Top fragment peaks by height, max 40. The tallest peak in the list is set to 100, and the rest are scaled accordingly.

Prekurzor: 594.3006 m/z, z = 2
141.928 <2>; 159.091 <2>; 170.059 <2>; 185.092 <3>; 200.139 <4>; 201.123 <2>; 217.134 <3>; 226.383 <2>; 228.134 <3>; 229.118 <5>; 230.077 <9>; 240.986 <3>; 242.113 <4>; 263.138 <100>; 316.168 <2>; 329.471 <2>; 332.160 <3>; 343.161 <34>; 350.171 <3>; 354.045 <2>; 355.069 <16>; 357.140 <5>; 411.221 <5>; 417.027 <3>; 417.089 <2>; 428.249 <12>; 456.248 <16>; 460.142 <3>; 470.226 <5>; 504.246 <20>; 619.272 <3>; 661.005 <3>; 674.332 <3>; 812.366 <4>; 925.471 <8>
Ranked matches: {"IDNLIDPGSPF": 0.99}
Explained intensity: 79%; Cleavages seen: 7 of 10; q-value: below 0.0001; Observed mass: 1186.587 Da
Interpreted peaks: 263.138 is y2; 350.171 is y3; 504.246 is y5; 619.272 is y6; 229.118 is b2; 343.161 is b3; 456.248 is b4; 925.471 is b9; 332.160 is y3-H2O; 201.123 is a2; 428.249 is a4; 185.092 is int. SP; 200.139 is int. NL-CO; 228.134 is int. NL; 230.077 is int. DN; 242.113 is int. PGS; 357.140 is int. DPGS

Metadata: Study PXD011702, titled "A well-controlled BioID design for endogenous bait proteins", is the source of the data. Biological source: Homo sapiens. enzyme=trypsin. The data come from Q Exactive. Fragment peaks have been charge-reduced to 1+ wherever their charge could be determined.